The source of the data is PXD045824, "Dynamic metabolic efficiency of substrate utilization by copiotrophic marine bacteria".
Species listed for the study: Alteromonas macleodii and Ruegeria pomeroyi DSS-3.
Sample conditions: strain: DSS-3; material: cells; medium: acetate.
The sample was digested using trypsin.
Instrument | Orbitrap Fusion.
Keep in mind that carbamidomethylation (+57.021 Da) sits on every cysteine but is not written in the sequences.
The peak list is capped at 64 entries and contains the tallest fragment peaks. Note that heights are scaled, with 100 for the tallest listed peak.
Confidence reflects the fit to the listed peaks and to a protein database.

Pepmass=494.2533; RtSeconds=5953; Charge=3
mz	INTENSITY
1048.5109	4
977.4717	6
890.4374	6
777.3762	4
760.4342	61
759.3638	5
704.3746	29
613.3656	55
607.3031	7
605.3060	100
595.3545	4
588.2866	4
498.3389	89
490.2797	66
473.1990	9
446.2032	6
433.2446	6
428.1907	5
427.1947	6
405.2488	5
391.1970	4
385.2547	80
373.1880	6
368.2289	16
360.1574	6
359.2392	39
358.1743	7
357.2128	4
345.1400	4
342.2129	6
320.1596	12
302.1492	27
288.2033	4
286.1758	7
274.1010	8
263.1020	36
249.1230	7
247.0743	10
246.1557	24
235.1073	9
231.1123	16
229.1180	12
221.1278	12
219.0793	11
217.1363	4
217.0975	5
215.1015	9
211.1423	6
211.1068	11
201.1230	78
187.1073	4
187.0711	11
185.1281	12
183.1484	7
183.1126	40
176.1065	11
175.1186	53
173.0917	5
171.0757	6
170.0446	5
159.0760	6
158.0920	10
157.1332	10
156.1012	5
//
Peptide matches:
1) FTALASGEVDMLAR (0.99)
PTMs: none | Mass error: -0.7 ppm | Intensity explained: 41% | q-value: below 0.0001 | Organism: Ruegeria pomeroyi | Residues whose order the peaks leave open: F1-T2, G7-E8
Peak assignments:
m/z 605.3060: y5
m/z 490.2797: y4
m/z 175.1186: y1
m/z 359.2392: y3
m/z 704.3746: y6
m/z 302.1492: b3-H2O
m/z 246.1557: y2
m/z 231.1123: b2-H2O
m/z 221.1278: a2
m/z 320.1596: b3
m/z 158.0920: y1-NH3
m/z 274.1010: internal SGE
m/z 249.1230: b2
m/z 286.1758: internal TAL
m/z 977.4717: y9
m/z 342.2129: y3-NH3
m/z 433.2446: b4
m/z 890.4374: y8
m/z 360.1574: internal DML
m/z 405.2488: a4
m/z 759.3638: b8-H2O
m/z 777.3762: b8
m/z 1048.5109: y10
m/z 357.2128: internal TALA
m/z 345.1400: internal ASGE